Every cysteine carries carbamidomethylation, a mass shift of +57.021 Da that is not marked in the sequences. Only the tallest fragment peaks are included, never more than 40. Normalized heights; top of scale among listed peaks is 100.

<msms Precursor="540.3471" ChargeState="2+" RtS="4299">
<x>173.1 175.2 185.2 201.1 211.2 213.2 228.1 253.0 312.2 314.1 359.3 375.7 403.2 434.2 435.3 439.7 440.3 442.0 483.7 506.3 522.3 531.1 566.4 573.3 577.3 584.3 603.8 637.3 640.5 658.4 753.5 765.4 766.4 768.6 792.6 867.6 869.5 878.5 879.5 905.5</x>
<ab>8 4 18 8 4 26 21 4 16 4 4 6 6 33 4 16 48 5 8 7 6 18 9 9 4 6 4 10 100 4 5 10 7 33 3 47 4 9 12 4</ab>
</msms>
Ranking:
#1 VIVQPALAIR, probability 0.99
Calculated mass: 1078.6863 Da; Error: -6.1 ppm; Share of listed intensity explained: 61%; Bonds covered: 6 of 9; From protein: Trafficking protein particle complex subunit 8 (AB1Y20_001120, A0AB34K6S9); Position in protein: 951-960; Protein's organism: Prymnesium parvum
Peak annotations:
| m/z | ion |
|---|---|
| 175.2 | y1 |
| 185.2 | a2 |
| 213.2 | b2 |
| 312.2 | b3 |
| 359.3 | y3 |
| 434.2 | y8^2 |
| 440.3 | b4 |
| 640.5 | y6 |
| 768.6 | y7 |
| 792.6 | b8 |
| 867.6 | y8 |
| 905.5 | b9 |

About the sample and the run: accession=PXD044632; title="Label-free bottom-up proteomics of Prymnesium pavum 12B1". Sampled organism(s): Prymnesium parvum. Experimental condition: strain: 12B1; material: lyophilized cell pellet; extract: tryptic peptides (urea/SDS lysate). The digestion used trypsin. Spectra from Orbitrap Fusion, fragmentation method CID. Fragment m/z values are accurate only to about 0.5.